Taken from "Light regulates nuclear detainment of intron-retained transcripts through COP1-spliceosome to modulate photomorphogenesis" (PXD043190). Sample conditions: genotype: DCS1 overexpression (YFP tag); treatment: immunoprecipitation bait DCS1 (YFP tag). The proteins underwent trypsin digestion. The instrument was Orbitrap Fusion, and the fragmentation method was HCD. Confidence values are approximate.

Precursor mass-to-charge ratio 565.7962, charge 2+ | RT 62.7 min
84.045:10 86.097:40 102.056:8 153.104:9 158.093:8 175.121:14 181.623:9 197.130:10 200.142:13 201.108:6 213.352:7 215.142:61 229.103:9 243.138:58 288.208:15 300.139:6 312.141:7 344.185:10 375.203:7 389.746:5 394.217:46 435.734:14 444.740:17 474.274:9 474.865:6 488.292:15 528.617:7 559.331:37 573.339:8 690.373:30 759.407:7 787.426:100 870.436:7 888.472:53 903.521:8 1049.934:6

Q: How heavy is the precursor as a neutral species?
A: The calculation (m/z − 1.00728) × 2 returns 1129.578 Da.

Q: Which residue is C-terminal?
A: Arginine (R)

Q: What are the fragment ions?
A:
ion	m/z
y1+	175.121
y3+	375.203
y4+	488.292
y5+	559.331
y6+	690.373
y7+	787.426
y7++	394.217
y8+	888.472
y8++	444.740
b2+	243.138
b3+	344.185
y1-NH3+	158.093
y8-H2O++	435.734
a2+	215.142
internal PM-CO	201.108
internal PM	229.103
internal PMA	300.139
E-H2O immonium	84.045
L/I immonium	86.097
E immonium	102.056

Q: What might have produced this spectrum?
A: LETPMAIAER (prob. 0.99)

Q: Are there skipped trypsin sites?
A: None were missed.

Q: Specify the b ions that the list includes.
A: b2 and b3.

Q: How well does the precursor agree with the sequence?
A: Calculated m/z 565.7973 implies an error of -2.0 ppm.

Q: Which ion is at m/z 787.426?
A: For m/z 787.426, the assignment is y7+: the last 7 residues (PMAIAER), charge 1+.